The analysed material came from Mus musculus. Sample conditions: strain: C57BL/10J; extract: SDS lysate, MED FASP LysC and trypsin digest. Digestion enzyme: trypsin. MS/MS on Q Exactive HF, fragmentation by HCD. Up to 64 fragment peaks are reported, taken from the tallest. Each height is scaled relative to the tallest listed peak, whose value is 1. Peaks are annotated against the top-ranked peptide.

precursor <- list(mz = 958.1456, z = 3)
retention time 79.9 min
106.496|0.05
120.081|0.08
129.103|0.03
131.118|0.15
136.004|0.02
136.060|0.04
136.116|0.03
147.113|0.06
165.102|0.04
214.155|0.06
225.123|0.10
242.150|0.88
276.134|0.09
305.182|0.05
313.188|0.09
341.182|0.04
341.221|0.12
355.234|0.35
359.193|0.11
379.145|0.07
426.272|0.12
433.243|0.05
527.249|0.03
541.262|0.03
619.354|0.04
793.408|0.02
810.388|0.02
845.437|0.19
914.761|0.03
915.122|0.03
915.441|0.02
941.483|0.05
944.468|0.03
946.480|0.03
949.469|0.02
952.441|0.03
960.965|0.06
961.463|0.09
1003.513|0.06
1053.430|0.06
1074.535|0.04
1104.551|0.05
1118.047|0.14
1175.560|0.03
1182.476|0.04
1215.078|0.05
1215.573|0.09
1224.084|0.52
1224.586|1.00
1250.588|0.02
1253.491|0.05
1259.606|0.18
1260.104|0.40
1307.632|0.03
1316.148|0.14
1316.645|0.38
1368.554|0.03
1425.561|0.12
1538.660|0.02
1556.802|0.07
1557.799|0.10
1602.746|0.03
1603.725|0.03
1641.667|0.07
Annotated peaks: y24 2+ isotope at 1224.586 | b2 at 242.150 | y24 2+ at 1224.084 | y25 2+ isotope at 1260.104 | y26 2+ isotope at 1316.645 | b3 at 355.234 | y8 at 845.437 | y25 2+ at 1259.606 | y26 2+ at 1316.148 | y22 2+ at 1118.047 | b4 at 426.272 | b2-NH3 at 225.123 | y18 2+ isotope at 961.463 | QIA internal at 313.188 | y24-NH3 2+ at 1215.573 | y10 at 1003.513 | a2 at 214.155 | y1 at 147.113 | y18 2+ at 960.965 | y11 at 1104.551 | y4 at 433.243 | y24-H2O 2+ at 1215.078 | y3 at 305.182 | y21 2+ at 1074.535 | y23 2+ at 1175.560 | y26-NH3 2+ at 1307.632 | y1-H2O at 129.103 | PESVQ internal at 541.262 | y9 at 946.480 | PDSGGL internal at 527.249 | y18-NH3 2+ at 952.441 | y25-H2O 2+ at 1250.588
Proposed peptide: IQIAPDSGGLPERSCMLTGTPESVQSAK, near certain, 99%
Formula: C120H202N34O43S2
Calculated monoisotopic mass: 2871.4106 Da
Error: +1.5 ppm
Intensity explained: 76%
Protein match: Far upstream element-binding protein 1 (Fubp1, Q91WJ8)
Taxon: Mus musculus
Stretches of unproven order: I1-Q2, G8-L10, P11-L17, P21-V24, S26-A27